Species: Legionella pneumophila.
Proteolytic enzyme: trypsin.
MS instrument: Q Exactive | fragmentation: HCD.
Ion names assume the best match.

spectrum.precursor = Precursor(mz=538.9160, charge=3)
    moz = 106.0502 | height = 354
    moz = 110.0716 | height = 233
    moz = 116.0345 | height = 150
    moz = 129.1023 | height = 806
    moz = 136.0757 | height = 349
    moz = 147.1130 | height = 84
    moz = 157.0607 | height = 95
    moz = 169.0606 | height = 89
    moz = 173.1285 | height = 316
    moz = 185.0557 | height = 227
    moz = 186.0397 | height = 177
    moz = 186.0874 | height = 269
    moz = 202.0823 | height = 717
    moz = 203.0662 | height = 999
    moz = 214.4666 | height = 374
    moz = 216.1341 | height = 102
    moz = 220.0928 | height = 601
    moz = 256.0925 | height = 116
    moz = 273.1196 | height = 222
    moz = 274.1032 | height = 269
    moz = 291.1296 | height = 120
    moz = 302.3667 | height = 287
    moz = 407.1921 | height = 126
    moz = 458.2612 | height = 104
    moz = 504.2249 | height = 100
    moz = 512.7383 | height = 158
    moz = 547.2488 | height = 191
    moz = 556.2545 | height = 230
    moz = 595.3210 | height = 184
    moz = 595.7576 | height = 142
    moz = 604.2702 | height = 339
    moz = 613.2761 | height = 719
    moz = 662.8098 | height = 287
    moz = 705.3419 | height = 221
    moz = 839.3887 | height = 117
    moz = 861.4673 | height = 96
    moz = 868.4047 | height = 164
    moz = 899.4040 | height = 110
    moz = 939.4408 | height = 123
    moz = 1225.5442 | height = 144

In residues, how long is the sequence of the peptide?
15 amino acid residues.

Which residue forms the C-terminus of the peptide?
Serine, i.e. S.

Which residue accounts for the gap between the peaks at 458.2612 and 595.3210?
It works out to 137.0598, which fits histidine (H) (residue mass 137.0589).

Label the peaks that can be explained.
- 106.0502: y1 +S
- 220.0928: y2 +N
- 291.1296: y3 +A
- 216.1341: b2 +KS
- 458.2612: b4 +EI
- 595.3210: b5 +H
- 839.3887: b7 +DE
- 512.7383: b9++ +AN
- 556.2545: b10++ +S
- 1225.5442: b11 +N
- 613.2761: b11++
- 662.8098: b12++ +V
- 202.0823: y2-H2O
- 203.0662: y2-NH3
- 273.1196: y3-H2O
- 274.1032: y3-NH3
- 504.2249: b9-NH3++
- 547.2488: b10-H2O++
- 604.2702: b11-H2O++
- 186.0874: internal AN
- 110.0716: H immonium

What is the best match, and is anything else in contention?
1. KSEIHDEANSNVANS (prob. 0.99)

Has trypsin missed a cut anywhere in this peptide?
1, on the C-terminal side of K1.

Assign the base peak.
The ion at m/z 203.0662 is y2-NH3, corresponding to the last 2 residues (NS), charge 1+ after loss of ammonia.

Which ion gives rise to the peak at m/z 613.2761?
The peak at m/z 613.2761 is b11++: the first 11 residues (KSEIHDEANSN), charge 2+.

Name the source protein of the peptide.
Multidrug transporter MdfA (JBJ86_01635, A0AAN5PH85), residues 412 to 426 (other genes whose proteins hold it: 1).